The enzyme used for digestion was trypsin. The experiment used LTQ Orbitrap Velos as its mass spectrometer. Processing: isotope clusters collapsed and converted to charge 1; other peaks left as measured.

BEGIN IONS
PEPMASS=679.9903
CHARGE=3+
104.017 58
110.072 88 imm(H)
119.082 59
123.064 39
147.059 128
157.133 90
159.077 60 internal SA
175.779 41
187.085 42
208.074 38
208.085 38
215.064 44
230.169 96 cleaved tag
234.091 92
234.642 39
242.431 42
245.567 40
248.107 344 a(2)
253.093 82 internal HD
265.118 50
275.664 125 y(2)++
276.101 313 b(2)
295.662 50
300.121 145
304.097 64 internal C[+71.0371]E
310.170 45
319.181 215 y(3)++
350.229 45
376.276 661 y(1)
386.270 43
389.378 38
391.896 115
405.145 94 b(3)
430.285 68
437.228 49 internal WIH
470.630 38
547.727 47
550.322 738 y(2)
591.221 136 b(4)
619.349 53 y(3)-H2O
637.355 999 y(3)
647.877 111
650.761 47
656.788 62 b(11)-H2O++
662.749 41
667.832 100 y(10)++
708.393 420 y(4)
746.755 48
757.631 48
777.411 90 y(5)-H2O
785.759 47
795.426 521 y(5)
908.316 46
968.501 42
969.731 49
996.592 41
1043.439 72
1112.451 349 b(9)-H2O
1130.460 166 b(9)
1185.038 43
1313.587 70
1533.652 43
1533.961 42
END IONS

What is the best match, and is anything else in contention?
TC[+71.0371]EWIHDSSLSASC[+71.0371]K[+229.1629] (99%)